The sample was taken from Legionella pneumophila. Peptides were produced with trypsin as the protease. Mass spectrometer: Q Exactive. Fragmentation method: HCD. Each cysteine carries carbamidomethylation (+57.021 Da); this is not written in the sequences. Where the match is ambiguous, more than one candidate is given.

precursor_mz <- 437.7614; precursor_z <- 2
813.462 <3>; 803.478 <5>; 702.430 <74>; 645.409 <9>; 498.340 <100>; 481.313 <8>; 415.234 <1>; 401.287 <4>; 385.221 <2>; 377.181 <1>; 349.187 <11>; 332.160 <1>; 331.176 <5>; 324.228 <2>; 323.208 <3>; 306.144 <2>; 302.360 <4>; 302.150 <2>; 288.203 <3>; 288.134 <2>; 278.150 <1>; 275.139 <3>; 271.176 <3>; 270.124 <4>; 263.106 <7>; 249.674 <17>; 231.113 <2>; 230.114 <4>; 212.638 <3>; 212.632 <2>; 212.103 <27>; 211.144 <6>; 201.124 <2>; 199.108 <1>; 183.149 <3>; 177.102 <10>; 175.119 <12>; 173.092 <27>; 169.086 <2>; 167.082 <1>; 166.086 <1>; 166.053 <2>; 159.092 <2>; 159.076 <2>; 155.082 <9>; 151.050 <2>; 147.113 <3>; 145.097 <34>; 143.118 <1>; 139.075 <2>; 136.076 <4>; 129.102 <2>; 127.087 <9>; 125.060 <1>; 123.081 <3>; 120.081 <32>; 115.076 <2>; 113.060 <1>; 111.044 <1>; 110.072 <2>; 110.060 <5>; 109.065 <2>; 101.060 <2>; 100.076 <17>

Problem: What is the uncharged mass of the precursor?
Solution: M = (m/z − 1.00728) × 2 = 873.508 Da.

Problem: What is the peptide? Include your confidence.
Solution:
- ATGFPLIR (confidence 0.99)

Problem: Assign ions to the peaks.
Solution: 175.12 -> y(1) | 288.20 -> y(2) | 401.29 -> y(3) | 498.34 -> y(4) | 249.67 -> y(4)^2+ | 645.41 -> y(5) | 323.21 -> y(5)^2+ | 702.43 -> y(6) | 803.48 -> y(7) | 173.09 -> b(2) | 230.11 -> b(3) | 377.18 -> b(4) | 271.18 -> y(2)-NH3 | 481.31 -> y(4)-NH3 | 155.08 -> b(2)-H2O | 212.10 -> b(3)-H2O | 145.10 -> a(2) | 349.19 -> a(4) | 159.08 -> int. TG | 183.15 -> int. PL-CO | 211.14 -> int. PL | 288.13 -> int. TGF-H2O | 302.15 -> int. GFP | 306.14 -> int. TGF | 324.23 -> int. PLI | 415.23 -> int. GFPL | 120.08 -> F immonium